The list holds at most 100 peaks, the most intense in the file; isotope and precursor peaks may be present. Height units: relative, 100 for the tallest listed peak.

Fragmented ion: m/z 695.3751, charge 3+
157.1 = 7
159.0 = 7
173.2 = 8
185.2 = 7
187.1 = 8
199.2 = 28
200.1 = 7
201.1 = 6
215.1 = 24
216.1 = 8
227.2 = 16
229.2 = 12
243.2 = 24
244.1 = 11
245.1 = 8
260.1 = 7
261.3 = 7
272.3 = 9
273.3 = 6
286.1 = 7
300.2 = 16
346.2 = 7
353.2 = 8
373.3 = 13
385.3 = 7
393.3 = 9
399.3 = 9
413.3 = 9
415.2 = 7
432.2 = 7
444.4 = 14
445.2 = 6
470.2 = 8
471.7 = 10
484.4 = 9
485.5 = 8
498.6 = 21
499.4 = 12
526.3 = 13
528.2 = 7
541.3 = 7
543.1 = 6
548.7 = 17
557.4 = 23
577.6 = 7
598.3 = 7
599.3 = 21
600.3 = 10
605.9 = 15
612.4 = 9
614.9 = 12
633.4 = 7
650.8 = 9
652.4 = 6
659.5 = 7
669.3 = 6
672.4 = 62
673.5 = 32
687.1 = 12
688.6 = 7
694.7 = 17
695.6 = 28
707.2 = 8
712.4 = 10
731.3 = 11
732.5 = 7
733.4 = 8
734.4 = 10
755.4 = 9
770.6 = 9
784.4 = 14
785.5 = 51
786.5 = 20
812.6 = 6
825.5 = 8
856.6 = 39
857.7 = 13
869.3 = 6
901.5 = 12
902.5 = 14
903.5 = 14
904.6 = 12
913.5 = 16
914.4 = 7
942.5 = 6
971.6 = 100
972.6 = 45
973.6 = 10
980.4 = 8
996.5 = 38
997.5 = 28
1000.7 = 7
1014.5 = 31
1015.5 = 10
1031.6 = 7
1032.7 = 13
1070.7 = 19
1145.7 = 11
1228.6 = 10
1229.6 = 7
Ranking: {"LLGDVNGDETVDAIDLAILK": "99%"}
Molecular formula: C91H154N22O33 | Intensity explained: 51% | Bond coverage: 15 of 19 | Protein match: Endoglucanase F (celCCF, P37698) | Residues: 664-683 | Protein's organism: Ruminiclostridium cellulolyticum
Annotated peaks:
260.1: y2 +LK
373.3: y3 +I
444.4: y4 +A
557.4: y5 +L
672.4: y6 +D
785.5: y7 +I
856.6: y8 +A
971.6: y9 +D
1070.7: y10 +V
227.2: b2 +LL
399.3: b4 +GD
612.4: b6 +VN
669.3: b7 +G
784.4: b8 +D
913.5: b9 +E
1014.5: b10 +T
1228.6: b12 +VD
614.9: b12^2
707.2: b14^2 +AI
652.4: b7-NH3
996.5: b10-H2O
605.9: b12-H2O^2
755.4: b15-H2O^2
199.2: a2
673.5: y6+i
786.5: y7+i
857.7: y8+i
914.4: b9+i
972.6: y9+i
997.5: b10-H2O+i
1015.5: b10+i
1229.6: b12+i

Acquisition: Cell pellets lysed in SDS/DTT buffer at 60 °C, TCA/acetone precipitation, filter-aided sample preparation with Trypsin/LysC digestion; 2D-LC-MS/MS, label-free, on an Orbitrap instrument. Experimental condition: organism: Ruminiclostridium cellulolyticum + Desulfovibrio vulgaris + Methanospirillum hungatei + Methanosaeta concilii; strain: H10 + Hildenborough + JF-1 + GP6; material: cells (quad-culture cell pellet); medium: modified VM medium with 10 g/L cellulose. The sample was digested using trypsin. These are HCD spectra acquired on LTQ Orbitrap Elite. The fragment scans are low resolution (about ±0.5 m/z).